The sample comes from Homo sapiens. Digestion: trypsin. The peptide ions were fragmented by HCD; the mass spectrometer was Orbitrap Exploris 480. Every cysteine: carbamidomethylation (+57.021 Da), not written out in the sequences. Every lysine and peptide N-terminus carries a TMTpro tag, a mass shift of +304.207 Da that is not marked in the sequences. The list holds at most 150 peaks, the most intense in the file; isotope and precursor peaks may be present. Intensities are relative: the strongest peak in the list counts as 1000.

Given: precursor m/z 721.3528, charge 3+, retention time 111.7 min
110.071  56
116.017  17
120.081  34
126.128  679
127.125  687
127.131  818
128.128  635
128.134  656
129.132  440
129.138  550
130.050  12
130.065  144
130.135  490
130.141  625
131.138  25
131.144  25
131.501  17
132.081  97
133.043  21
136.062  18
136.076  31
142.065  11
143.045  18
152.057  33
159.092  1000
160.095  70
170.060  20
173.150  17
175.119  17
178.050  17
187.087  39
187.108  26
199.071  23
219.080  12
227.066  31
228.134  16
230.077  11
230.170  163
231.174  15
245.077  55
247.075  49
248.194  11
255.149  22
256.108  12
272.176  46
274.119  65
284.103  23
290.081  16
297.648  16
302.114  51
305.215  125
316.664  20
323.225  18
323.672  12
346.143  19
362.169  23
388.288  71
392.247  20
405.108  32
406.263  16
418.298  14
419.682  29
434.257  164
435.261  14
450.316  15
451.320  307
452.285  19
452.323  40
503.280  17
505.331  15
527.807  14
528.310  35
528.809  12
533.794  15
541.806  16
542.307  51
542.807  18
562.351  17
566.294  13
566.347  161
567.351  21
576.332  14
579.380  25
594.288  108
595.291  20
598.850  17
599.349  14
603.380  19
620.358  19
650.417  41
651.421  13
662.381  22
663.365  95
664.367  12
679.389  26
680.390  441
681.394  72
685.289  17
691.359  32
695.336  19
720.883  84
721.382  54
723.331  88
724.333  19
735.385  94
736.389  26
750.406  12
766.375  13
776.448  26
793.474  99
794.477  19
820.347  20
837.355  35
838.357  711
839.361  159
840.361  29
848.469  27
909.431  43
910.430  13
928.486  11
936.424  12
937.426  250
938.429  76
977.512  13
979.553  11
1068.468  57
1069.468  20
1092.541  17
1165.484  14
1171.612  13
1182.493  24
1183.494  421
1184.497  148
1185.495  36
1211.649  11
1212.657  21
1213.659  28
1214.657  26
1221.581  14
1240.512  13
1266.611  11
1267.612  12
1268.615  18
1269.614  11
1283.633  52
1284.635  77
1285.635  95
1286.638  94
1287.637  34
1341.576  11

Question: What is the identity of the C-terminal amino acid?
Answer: Residue: lysine (K).

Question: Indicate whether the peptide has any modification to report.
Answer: No.

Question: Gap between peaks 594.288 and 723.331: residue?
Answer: A gap of 129.043 fits glutamate (E), residue mass 129.043.

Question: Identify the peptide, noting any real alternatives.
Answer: ECEDVMDWINDK 99%

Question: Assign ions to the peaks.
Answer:
W immonium: 159.092
reporter ion: 127.131
b4: 838.357
reporter ion: 127.125
reporter ion: 126.128
reporter ion: 128.134
reporter ion: 128.128
reporter ion: 130.141
reporter ion: 129.138
reporter ion: 130.135
y3: 680.390
reporter ion: 129.132
b7: 1183.494
y1: 451.320
b5: 937.426
b1: 434.257
y2: 566.347
b4 iso1: 839.361
b7 iso1: 1184.497
whole tag: 305.215
b2: 594.288
y4: 793.474
y3-NH3: 663.365
b3: 723.331
b5 iso1: 938.429
y3 iso1: 681.394
W immonium iso1: 160.095
internal-DW-CO: 274.119
b6: 1068.468
internal-ED: 245.077
internal-DW: 302.114
internal-MD: 247.075
a5: 909.431
y1 iso1: 452.323
b7 iso2: 1185.495
internal-CED: 405.108
internal-ED-H2O: 227.066
b4 iso2: 840.361
y4-NH3: 776.448
reporter ion: 131.138
reporter ion: 131.144
y3-H2O: 662.381
y2 iso1: 567.351
C(cam) immonium: 133.043
b2 iso1: 595.291
b4-H2O: 820.347
b6 iso1: 1069.468
y4 iso1: 794.477
b3 iso1: 724.333
a3: 695.336
internal-DVM: 346.143
a1: 406.263
internal-IN: 228.134
internal-CE: 290.081
b7-H2O: 1165.484
b1 iso1: 435.261
a2: 566.294
a5 iso1: 910.430
y3-NH3 iso1: 664.367
internal-MD-CO: 219.080
internal-ND: 230.077
y5: 979.553

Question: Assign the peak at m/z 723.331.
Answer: The peak at m/z 723.331 belongs to b3, i.e. the first 3 residues (ECE), charge 1+.

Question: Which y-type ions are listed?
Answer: y1, y2, y3, y4 and y5.

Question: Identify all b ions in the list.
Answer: b1, b2, b3, b4, b5, b6 and b7.